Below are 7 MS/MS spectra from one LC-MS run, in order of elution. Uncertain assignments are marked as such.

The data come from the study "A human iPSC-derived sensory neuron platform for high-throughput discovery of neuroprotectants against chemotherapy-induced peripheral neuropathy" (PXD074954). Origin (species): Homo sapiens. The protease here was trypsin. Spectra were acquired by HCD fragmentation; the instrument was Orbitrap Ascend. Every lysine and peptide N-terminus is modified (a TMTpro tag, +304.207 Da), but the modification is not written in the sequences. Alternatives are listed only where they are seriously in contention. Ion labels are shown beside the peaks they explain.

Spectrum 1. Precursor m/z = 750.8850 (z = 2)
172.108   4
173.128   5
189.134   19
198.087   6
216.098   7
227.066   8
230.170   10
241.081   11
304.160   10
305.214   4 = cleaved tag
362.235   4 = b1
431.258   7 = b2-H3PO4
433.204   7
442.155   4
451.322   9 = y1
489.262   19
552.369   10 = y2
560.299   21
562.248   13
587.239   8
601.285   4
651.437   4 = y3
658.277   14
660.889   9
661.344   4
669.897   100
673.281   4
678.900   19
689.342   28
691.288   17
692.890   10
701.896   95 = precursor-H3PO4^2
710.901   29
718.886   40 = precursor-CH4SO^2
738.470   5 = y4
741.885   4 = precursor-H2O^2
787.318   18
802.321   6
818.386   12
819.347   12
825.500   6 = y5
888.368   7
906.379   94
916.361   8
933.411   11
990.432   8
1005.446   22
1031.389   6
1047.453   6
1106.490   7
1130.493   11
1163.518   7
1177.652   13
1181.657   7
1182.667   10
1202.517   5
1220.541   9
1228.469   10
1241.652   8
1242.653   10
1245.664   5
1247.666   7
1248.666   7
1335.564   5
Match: GS(ph)M(ox)SSVTK (confidence 98%)
Bond coverage: 6 of 7; Protein's organism: Homo sapiens

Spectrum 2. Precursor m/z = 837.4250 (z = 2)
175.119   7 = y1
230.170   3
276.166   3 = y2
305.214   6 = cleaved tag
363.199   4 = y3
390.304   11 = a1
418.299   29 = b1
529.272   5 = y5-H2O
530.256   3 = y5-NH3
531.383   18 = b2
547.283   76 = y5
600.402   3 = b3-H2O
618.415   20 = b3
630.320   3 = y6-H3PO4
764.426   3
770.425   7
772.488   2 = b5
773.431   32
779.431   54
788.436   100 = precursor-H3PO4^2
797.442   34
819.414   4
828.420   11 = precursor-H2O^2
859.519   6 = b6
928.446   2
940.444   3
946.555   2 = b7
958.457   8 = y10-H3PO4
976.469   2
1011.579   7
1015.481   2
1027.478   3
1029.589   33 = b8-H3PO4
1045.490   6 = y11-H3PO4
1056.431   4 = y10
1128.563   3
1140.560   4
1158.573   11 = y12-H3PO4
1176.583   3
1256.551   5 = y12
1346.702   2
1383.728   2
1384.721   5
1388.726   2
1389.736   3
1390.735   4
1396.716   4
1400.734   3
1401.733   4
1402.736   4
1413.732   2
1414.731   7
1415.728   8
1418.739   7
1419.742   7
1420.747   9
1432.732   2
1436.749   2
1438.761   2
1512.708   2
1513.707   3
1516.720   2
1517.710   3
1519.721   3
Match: IISPGSST(ph)PSSTR (confidence 98%)
Bond coverage: 10 of 12; Protein's organism: Homo sapiens

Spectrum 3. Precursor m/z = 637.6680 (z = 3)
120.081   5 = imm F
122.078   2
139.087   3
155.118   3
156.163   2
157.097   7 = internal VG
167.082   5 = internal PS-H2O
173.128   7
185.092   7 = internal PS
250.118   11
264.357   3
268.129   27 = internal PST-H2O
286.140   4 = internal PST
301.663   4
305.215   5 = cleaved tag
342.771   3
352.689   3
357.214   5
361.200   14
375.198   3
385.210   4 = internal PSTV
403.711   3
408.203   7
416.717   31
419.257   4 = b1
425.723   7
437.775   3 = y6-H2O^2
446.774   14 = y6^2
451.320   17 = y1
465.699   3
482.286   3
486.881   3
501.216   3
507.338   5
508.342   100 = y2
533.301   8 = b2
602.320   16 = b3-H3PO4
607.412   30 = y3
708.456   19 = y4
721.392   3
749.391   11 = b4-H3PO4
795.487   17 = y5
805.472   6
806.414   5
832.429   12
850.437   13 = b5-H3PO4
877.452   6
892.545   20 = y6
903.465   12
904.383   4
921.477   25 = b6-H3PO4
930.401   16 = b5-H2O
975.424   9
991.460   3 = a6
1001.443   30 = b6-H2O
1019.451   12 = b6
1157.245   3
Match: NNS(ph)FTAPSTVGK (confidence 99%)
Bond coverage: 8 of 11; Protein's organism: Homo sapiens

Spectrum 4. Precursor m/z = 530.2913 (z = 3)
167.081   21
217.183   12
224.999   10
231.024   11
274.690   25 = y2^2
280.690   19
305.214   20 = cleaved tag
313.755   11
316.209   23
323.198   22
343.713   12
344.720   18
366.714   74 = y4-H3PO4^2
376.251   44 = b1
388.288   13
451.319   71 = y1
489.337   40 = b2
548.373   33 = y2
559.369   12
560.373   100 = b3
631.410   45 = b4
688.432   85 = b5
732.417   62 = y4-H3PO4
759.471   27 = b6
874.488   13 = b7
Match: ALAAGADS(ph)PK (confidence 99%)
Bond coverage: 9 of 9; Protein's organism: Homo sapiens

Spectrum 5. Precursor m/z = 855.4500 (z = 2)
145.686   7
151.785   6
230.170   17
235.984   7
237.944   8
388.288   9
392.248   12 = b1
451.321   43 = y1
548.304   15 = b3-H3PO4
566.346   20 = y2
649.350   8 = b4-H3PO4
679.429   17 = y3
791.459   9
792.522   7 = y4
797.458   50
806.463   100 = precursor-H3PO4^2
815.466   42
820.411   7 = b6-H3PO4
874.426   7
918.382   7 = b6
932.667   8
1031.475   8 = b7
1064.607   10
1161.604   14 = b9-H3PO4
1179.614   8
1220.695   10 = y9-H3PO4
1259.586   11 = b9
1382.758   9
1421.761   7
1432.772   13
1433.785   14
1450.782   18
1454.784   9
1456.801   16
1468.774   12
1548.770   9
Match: SSS(ph)TGNLLDK (confidence 50%) / SS(ph)STGNLLDK (confidence 30%) / SSST(ph)GNLLDK (confidence 15%)
Localization is not certain.
Protein's organism: Homo sapiens

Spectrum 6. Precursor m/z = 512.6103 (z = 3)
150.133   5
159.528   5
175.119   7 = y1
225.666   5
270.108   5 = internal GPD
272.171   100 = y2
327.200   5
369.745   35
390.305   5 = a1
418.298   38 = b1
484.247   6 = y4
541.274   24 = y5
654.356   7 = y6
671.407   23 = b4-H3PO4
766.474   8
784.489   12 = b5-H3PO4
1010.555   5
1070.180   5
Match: LPS(ph)SLLGPDPR (confidence 90%)
Bond coverage: 6 of 10

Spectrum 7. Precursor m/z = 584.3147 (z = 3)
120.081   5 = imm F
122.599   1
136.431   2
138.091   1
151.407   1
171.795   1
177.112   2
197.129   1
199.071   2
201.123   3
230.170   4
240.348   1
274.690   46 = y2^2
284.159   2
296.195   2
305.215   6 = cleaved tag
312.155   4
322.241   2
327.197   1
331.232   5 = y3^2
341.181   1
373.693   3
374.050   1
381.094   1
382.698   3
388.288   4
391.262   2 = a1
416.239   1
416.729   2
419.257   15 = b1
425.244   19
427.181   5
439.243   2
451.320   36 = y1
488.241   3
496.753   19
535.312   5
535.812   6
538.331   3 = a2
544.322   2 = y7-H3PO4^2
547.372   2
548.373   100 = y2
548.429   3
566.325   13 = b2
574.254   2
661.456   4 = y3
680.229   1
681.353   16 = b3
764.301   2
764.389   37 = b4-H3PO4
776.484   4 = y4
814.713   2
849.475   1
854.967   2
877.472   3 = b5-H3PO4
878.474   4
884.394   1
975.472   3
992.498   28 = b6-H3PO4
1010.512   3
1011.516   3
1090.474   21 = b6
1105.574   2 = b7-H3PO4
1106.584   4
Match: NFDT(ph)LDLPK (confidence 99%)
Bond coverage: 7 of 8; Protein's organism: Homo sapiens